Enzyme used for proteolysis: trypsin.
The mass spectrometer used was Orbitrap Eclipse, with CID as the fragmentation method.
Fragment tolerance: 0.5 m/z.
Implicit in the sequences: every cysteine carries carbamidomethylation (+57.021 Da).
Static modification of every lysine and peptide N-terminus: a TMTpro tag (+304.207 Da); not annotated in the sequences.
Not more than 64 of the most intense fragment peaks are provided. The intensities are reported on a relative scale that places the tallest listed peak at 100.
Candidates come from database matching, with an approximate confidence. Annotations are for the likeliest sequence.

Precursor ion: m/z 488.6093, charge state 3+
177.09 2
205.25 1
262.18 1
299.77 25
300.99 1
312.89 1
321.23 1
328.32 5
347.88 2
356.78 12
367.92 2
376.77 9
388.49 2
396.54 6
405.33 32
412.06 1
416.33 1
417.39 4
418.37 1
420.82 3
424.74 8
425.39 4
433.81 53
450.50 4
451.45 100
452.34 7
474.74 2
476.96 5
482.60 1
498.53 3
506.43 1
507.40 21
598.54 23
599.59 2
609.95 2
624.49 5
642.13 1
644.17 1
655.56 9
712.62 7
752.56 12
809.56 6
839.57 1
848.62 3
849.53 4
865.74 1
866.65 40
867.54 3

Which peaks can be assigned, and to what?
y2(2+) 299.77, y3(2+) 328.32, y4(2+) 356.78, b4(2+) 376.77, b5-H2O(2+) 396.54, b5(2+) 405.33, y5(2+) 420.82, b6(2+) 433.81, y1 451.45, y2 598.54, y2+i 599.59, b3 624.49, y3 655.56, y4 712.62, b4 752.56, b5 809.56, b6-H2O 848.62, b6-NH3 849.53, b6 866.65, b6+i 867.54

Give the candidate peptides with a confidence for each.
FGDQGGFK (firm, 99%)

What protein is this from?
Nuclear pore complex protein Nup153 (NUP153, P49790), residues 926 to 933.